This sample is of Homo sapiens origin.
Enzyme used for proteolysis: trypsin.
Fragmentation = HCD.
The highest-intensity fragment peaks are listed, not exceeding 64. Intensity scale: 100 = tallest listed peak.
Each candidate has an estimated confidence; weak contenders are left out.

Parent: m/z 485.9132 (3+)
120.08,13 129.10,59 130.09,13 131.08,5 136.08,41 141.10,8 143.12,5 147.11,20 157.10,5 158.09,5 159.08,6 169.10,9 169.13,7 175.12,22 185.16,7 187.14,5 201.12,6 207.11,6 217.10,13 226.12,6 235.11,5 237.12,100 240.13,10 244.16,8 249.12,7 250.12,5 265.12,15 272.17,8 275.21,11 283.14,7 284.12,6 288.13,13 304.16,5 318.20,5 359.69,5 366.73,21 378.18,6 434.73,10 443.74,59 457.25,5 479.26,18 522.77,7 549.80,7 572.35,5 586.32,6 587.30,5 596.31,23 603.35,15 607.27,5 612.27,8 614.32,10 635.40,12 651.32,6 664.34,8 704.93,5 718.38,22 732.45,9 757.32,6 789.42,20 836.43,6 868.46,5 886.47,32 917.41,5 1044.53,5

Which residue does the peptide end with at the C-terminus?
K, that is, lysine.

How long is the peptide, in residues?
It has 13 residues.

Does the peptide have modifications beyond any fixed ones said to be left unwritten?
Yes, record deamidation on N8.

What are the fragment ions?
120.08 [F immonium] | 129.10 [y1-H2O] | 130.09 [y1-NH3] | 131.08 [SA-CO internal] | 136.08 [Y immonium] | 141.10 [AP-CO internal] | 147.11 [y1] | 159.08 [SA internal] | 169.10 [AP internal] | 207.11 [FS-CO internal] | 217.10 [FS-H2O internal] | 235.11 [FS internal] | 237.12 [a2] | 240.13 [APA internal] | 265.12 [b2] | 275.21 [y2] | 284.12 [PAN(+0.98) internal] | 359.69 [y6 2+] | 434.73 [y8-H2O 2+] | 443.74 [y8 2+] | 457.25 [GRDK internal] | 479.26 [y9 2+] | 522.77 [y10 2+] | 587.30 [y11-H2O 2+] | 596.31 [y11 2+] | 603.35 [y5] | 612.27 [PAN(+0.98)GRD internal] | 718.38 [y6] | 789.42 [y7] | 868.46 [y8-H2O] | 886.47 [y8] | 1044.53 [y10]

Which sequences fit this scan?
TYFSAPAN(+0.98)GRDKK
Estimated confidence: firm

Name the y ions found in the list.
y1, y2, y5, y6, y7, y8, y9, y10 and y11.

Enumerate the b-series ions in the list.
b2.